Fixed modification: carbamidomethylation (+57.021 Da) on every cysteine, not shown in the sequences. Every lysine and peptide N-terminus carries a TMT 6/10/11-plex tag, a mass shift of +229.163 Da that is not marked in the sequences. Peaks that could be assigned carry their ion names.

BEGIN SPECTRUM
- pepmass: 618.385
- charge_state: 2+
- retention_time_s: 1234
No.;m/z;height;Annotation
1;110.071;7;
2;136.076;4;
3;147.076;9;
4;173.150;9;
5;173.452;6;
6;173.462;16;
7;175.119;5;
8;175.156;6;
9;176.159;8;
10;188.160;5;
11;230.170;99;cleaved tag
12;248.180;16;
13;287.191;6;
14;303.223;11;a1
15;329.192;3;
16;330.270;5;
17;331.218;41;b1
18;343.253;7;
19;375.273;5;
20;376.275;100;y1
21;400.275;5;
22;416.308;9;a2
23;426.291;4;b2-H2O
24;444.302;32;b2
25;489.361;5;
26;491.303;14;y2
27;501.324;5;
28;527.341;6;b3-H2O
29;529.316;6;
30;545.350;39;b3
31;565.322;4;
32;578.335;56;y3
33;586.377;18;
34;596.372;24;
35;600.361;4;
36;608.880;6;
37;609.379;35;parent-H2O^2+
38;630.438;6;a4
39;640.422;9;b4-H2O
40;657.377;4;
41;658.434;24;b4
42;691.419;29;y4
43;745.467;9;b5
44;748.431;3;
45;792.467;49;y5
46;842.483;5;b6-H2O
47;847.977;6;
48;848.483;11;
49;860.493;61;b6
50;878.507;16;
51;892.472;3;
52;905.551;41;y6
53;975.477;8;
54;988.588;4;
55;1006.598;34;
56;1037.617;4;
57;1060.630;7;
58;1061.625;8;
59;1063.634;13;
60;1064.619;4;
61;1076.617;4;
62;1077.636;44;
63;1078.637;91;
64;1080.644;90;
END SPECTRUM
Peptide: TLTISDK [99%]
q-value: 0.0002 | Species: Homo sapiens | Neutral mass: 1234.755 Da

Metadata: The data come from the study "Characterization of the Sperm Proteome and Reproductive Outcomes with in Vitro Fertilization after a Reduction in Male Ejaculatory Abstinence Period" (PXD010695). Sample source (organism): Homo sapiens. Sperm proteins digested with trypsin; label-free LC-MS/MS proteomics and analysis of lysine modifications (trimethyl, butyryl, propionyl, malonyl). Sample conditions: material: sperm from semen; clinical group: normal. Peptides were generated by digestion with trypsin. MS instrument: Orbitrap Fusion | fragmentation: HCD.